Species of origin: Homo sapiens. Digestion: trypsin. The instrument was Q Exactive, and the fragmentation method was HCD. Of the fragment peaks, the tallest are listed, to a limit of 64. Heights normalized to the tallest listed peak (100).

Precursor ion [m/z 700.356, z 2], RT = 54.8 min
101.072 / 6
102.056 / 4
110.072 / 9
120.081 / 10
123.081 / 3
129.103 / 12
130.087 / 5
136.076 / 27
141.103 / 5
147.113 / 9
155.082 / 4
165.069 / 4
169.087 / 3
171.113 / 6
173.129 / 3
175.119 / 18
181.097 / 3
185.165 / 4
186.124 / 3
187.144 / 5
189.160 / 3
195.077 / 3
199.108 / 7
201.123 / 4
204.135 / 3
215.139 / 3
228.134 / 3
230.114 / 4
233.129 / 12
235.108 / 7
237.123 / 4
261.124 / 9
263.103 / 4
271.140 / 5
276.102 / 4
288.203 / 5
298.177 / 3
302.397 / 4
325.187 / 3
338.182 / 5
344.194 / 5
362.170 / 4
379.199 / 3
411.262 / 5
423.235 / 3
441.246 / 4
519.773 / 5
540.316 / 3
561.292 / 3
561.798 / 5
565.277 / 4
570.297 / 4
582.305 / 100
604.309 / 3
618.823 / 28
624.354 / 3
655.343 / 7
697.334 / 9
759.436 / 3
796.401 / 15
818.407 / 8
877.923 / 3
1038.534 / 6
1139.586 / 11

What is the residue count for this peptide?
It contains 10 residues.

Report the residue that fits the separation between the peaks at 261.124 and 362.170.
Gap of 101.046 observed, consistent with residue mass 101.048 for threonine (T).

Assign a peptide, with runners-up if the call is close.
1. YPTK[+114.0429]VDPFYR - 0.99

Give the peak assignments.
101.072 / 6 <?>
102.056 / 4 <?>
110.072 / 9 <?>
120.081 / 10 <immonium F>
123.081 / 3 <?>
129.103 / 12 <?>
130.087 / 5 <?>
136.076 / 27 <immonium Y>
141.103 / 5 <?>
147.113 / 9 <?>
155.082 / 4 <?>
165.069 / 4 <?>
169.087 / 3 <?>
171.113 / 6 <PT-CO internal>
173.129 / 3 <?>
175.119 / 18 <y1>
181.097 / 3 <PT-H2O internal>
185.165 / 4 <?>
186.124 / 3 <?>
187.144 / 5 <?>
189.160 / 3 <?>
195.077 / 3 <?>
199.108 / 7 <PT internal>
201.123 / 4 <?>
204.135 / 3 <?>
215.139 / 3 <?>
228.134 / 3 <?>
230.114 / 4 <?>
233.129 / 12 <a2>
235.108 / 7 <?>
237.123 / 4 <?>
261.124 / 9 <b2>
263.103 / 4 <?>
271.140 / 5 <?>
276.102 / 4 <?>
288.203 / 5 <?>
298.177 / 3 <?>
302.397 / 4 <?>
325.187 / 3 <?>
338.182 / 5 <y2>
344.194 / 5 <TK[+114.0429] internal>
362.170 / 4 <b3>
379.199 / 3 <?>
411.262 / 5 <?>
423.235 / 3 <PTK[+114.0429]-H2O internal>
441.246 / 4 <PTK[+114.0429] internal>
519.773 / 5 <y7^2>
540.316 / 3 <PTK[+114.0429]V internal>
561.292 / 3 <y8-H2O^2>
561.798 / 5 <?>
565.277 / 4 <y4-NH3>
570.297 / 4 <y8^2>
582.305 / 100 <y4>
604.309 / 3 <b4>
618.823 / 28 <y9^2>
624.354 / 3 <?>
655.343 / 7 <PTK[+114.0429]VD internal>
697.334 / 9 <y5>
759.436 / 3 <?>
796.401 / 15 <y6>
818.407 / 8 <b6>
877.923 / 3 <?>
1038.534 / 6 <y7>
1139.586 / 11 <y8>

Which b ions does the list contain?
b2, b3, b4 and b6.

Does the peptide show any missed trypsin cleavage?
Missed sites: 0.

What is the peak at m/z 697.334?
Ion y5 is the peak at m/z 697.334: the last 5 residues (DPFYR), charge 1+.